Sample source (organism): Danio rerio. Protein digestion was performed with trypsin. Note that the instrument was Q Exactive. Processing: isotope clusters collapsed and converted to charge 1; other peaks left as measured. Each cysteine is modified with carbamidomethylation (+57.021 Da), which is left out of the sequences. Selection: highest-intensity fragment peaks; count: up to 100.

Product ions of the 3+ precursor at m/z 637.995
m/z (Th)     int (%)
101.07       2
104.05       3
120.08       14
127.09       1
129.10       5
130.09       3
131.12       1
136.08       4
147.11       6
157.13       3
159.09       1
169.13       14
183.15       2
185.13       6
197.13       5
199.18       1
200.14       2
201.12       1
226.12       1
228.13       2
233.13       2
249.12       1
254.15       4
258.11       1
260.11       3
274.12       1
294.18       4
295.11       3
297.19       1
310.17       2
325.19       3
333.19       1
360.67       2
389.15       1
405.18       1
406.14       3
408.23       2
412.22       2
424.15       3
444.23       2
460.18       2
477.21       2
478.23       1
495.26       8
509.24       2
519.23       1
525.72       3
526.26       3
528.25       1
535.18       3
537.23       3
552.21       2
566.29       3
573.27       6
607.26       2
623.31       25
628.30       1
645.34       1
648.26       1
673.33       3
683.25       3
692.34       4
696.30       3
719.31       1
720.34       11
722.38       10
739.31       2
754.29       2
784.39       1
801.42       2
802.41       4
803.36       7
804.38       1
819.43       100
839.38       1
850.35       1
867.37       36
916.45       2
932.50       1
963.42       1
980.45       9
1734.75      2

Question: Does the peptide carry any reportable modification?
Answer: Yes. Modification list: oxidation on M7.

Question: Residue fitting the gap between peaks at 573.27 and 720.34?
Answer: The separation is 147.07, consistent with phenylalanine (F) at residue mass 147.07.

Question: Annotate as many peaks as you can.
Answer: y8 (819.43), b7 (867.37), y6 (623.31), immonium F (120.08), internal PV-CO (169.13), b6 (720.34), y7 (722.38), b8 (980.45), y4 (495.26), b2 (185.13), y1 (147.11), b5 (573.27), internal PV (197.13), y1-H2O (129.10), a6 (692.34), y2 (294.18), internal PVG (254.15), y8-NH3 (802.41), a2 (157.13), immonium M (104.05), y1-NH3 (130.09), internal FM(ox) (295.11), internal EFM(ox)I (537.23), internal EFM(ox) (424.15), y5 (566.29), internal PVGASN (526.26), internal EFM(ox)-H2O (406.14), internal MQ (260.11), internal PVGA (325.19), b4 (444.23), y8-H2O (801.42), y3 (408.23), b8-CH4SO (916.45), internal QEFM(ox) (552.21), internal PVGAS (412.22), internal VGA (228.13), internal AMQE (460.18), immonium Q (101.07), internal MQE (389.15), internal QE (258.11), y4-NH3 (478.23), internal QEF (405.18), b7-NH3 (850.35), a7 (839.38)

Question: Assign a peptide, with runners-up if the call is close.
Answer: LAMQEFM(ox)ILPVGASNFK (firm)

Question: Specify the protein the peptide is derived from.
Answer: phosphopyruvate hydratase (eno1a, Q6IQP5), residues 163 to 179.